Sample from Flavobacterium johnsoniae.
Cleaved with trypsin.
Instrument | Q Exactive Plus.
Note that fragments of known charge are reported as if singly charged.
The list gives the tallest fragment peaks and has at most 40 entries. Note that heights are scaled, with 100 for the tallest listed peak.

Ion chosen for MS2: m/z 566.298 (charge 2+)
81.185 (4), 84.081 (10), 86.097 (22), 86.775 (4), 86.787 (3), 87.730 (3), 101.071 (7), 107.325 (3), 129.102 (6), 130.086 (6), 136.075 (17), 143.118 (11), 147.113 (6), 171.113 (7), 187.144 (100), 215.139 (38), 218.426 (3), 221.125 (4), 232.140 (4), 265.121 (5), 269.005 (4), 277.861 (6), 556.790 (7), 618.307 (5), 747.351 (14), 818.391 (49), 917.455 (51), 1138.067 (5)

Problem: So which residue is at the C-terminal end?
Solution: Lysine (K).

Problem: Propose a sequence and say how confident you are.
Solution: TLVAENDELK
Match probability: 0.99
Alternatives: none

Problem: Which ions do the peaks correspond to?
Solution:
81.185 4 none
84.081 10 imm K-NH3
86.097 22 imm L/I
86.775 4 none
86.787 3 none
87.730 3 none
101.071 7 none
107.325 3 none
129.102 6 y1-H2O+
130.086 6 y1-NH3+
136.075 17 none
143.118 11 VA-CO internal
147.113 6 y1+
171.113 7 VA internal
187.144 100 a2+
215.139 38 b2+
218.426 3 none
221.125 4 none
232.140 4 none
265.121 5 none
269.005 4 none
277.861 6 none
556.790 7 none
618.307 5 y5+
747.351 14 y6+
818.391 49 y7+
917.455 51 y8+
1138.067 5 none

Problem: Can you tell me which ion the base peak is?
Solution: Peak at m/z 187.144, assigned a2+: the first 2 residues (TL), charge 1+, minus CO.

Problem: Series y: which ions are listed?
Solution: y1, y5, y6, y7 and y8.